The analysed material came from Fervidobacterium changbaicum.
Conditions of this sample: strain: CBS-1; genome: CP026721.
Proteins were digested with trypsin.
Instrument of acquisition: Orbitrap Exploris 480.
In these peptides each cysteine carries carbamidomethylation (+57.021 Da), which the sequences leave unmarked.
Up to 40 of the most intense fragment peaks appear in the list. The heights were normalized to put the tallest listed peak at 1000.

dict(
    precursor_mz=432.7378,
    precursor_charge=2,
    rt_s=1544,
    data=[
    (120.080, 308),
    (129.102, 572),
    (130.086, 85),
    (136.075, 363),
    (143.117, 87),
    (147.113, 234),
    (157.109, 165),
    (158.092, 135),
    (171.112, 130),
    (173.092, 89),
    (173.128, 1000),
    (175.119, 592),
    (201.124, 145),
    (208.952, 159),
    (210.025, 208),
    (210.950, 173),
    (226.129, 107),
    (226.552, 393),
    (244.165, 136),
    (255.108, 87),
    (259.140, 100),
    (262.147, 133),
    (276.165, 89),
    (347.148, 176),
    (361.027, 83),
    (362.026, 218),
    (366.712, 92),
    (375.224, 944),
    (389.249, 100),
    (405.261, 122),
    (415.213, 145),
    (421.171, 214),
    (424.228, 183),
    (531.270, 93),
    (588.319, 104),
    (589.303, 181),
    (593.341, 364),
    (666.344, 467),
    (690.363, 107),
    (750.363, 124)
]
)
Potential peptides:
* DRGFLTR: 0.99
Modifications: none; Chemical formula: C37H61N13O11; Monoisotopic mass: 863.4613 Da; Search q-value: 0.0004; Protein match: Small ribosomal subunit protein uS9 (rpsI, A0ABX5QUE3); Location: 102-108; Residues the ladder does not order: G3-F4
Fragment matches: y1 (175.119), y2 (276.165), y3 (389.249), y5 (593.341), y6++ (375.224), b5 (589.303), b6 (690.363), y1-H2O (157.109), y1-NH3 (158.092), y2-NH3 (259.140), y6-NH3++ (366.712), b2-NH3 (255.108), parent-NH3++ (424.228), imm(F) (120.080)